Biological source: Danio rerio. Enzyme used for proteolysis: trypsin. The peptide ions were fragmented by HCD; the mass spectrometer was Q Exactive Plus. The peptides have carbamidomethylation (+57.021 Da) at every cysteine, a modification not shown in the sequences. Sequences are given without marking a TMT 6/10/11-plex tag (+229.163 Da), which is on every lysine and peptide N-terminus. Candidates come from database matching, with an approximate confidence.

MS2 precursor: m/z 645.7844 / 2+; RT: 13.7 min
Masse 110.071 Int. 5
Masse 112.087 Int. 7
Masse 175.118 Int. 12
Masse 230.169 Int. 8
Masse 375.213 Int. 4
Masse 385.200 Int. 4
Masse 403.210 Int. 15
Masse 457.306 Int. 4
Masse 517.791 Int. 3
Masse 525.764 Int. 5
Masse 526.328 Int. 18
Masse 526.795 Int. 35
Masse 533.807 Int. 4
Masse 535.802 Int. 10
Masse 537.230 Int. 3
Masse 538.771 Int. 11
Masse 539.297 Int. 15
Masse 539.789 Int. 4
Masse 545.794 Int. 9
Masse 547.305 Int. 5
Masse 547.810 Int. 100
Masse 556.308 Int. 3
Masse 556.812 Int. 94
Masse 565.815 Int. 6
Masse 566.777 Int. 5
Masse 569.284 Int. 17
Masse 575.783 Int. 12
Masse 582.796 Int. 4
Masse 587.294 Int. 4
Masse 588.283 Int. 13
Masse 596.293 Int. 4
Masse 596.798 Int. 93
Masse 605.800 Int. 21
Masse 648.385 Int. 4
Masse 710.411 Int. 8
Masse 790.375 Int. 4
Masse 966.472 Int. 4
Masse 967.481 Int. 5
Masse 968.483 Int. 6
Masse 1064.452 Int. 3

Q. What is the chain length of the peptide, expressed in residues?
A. Peptide length = 8 residues.

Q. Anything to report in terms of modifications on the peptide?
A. Yes, it has phosphorylation on S3 and phosphorylation on S5.

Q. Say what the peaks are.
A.
175.12: y1 +R
403.21: y3 +PM
457.31: b2 +AR
385.20: y3-H2O
569.28: y5-H3PO4
526.33: b3-H3PO4
790.38: b5-H3PO4
596.80: precursor-H3PO4^2+
112.09: R-NH3 immonium
230.17: tag ion

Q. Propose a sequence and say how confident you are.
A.
* ARS(ph)PS(ph)PMR (almost certain, 99%)

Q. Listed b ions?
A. b2.